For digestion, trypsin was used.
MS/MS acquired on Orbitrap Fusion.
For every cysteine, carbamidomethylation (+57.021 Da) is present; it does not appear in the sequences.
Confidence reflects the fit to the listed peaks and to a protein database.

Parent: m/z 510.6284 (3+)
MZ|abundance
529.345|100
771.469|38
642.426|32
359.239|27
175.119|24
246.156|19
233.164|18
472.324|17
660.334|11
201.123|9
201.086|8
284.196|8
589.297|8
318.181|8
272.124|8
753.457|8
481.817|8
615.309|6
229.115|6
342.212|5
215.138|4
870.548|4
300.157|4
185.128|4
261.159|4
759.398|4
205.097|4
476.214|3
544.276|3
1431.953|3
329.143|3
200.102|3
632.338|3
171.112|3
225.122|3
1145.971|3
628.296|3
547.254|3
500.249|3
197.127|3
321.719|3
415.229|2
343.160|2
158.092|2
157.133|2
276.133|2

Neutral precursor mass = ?
The calculation (m/z − 1.00728) × 3 returns 1528.863 Da.

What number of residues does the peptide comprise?
15 residues long.

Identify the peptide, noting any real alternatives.
LFGAAEAVELGLLAR
Confidence: confident, 99%
Also possible: none found

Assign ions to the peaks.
{"175.119": "y1", "246.156": "y2", "359.239": "y3", "472.324": "y4", "529.345": "y5", "642.426": "y6", "321.719": "y6++", "771.469": "y7", "261.159": "b2", "318.181": "b3", "589.297": "b6", "660.334": "b7", "759.398": "b8", "158.092": "y1-NH3", "342.212": "y3-NH3", "753.457": "y7-H2O", "233.164": "a2", "632.338": "a7", "157.133": "LA-CO internal", "171.112": "AV internal", "185.128": "LA internal", "200.102": "GAA internal", "201.086": "AE internal", "205.097": "FG internal", "272.124": "AAE internal", "276.133": "FGA internal", "284.196": "LGL internal", "300.157": "EAV internal", "329.143": "GAAE internal", "343.160": "AAEA internal"}

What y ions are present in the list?
y1, y2, y3, y4, y5, y6 and y7.